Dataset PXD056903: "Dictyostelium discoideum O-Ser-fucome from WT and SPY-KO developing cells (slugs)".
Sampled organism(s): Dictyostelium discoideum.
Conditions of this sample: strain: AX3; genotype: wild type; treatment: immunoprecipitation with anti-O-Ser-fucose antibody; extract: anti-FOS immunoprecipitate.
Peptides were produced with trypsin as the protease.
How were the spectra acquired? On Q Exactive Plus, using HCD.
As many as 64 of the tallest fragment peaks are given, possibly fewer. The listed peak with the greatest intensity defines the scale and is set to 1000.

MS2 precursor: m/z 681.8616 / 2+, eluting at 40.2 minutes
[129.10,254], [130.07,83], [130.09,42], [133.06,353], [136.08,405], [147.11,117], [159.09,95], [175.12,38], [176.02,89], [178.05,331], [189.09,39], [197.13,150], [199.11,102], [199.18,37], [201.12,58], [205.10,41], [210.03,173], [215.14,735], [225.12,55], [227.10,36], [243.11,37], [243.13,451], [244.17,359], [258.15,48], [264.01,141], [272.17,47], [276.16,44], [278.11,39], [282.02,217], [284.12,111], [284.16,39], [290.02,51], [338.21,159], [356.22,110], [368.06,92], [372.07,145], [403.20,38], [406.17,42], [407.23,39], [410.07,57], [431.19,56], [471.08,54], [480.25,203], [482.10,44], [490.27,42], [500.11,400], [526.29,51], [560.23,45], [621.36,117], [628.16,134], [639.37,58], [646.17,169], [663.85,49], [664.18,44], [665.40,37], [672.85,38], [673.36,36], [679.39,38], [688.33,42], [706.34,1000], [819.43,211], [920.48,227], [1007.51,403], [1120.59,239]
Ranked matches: {"ELLSTLPEGFEK": "confident, 99%"}
Mods: none | Mass error: +0.6 ppm | Matched intensity: 53% | Source protein: Mitofilin (DDB_G0270412, Q55BP9) | Taxon: Dictyostelium discoideum | Observed mass: 1361.709 Da | Order not shown by the fragments: E1-L2, P7-E8, G9-F10
Labelled peaks: 147.11 -> y1 | 276.16 -> y2 | 480.25 -> y4 | 706.34 -> y6 | 819.43 -> y7 | 920.48 -> y8 | 1007.51 -> y9 | 1120.59 -> y10 | 243.13 -> b2 | 356.22 -> b3 | 129.10 -> y1-H2O | 130.09 -> y1-NH3 | 258.15 -> y2-H2O | 688.33 -> y6-H2O | 225.12 -> b2-H2O | 338.21 -> b3-H2O | 526.29 -> b5-H2O | 639.37 -> b6-H2O | 215.14 -> a2 | 189.09 -> internal ST | 199.11 -> internal PE-CO | 201.12 -> internal LS | 205.10 -> internal GF | 227.10 -> internal PE | 284.12 -> internal PEG | 431.19 -> internal PEGF | 560.23 -> internal PEGFE